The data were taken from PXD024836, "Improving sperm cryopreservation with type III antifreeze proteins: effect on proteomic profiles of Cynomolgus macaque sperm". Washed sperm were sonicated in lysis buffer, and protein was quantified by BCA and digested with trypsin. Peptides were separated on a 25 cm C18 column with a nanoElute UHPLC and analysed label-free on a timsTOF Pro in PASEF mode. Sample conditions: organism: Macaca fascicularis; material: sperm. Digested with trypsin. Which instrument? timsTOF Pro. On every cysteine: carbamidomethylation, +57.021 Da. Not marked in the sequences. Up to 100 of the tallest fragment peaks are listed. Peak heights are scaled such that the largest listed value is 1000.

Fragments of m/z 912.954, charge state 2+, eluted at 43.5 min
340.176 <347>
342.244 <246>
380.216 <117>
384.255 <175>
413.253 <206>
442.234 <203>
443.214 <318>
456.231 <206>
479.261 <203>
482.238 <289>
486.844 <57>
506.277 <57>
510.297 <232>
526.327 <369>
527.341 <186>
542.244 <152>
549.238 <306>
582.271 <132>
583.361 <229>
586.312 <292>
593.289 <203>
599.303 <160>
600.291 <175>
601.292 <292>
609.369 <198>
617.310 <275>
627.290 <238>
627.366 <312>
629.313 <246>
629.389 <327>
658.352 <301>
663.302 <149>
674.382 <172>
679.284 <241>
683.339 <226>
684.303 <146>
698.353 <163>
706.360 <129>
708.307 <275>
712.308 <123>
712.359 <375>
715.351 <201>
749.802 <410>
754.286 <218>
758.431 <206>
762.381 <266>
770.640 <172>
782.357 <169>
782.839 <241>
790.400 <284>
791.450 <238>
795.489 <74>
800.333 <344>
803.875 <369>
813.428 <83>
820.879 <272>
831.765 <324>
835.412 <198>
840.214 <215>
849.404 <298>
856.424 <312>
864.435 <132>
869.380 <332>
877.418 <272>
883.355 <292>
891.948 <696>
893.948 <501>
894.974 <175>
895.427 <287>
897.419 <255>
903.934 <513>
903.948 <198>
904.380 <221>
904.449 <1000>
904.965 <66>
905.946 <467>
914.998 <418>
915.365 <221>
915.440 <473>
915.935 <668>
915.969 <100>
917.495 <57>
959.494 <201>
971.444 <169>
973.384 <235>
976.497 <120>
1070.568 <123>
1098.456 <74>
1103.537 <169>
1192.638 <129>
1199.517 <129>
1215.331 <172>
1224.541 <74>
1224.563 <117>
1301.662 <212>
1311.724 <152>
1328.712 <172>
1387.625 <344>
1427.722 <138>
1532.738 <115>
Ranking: {"LAIGK[Carbamyl]TGEYSGIIDCGK": 0.40, "anything else": 0.60}
Ions assigned: 526.327 -> b5, 609.369 -> b6-H2O, 617.310 -> b12++, 627.366 -> b6, 762.381 -> y7, 813.428 -> b8, 820.879 -> y15++, 849.404 -> y8, 856.424 -> y16++, 903.948 -> precursor-H2O++, 904.449 -> precursor-NH3++, 959.494 -> b9-NH3, 976.497 -> b9, 1103.537 -> b11-NH3, 1328.712 -> b13-H2O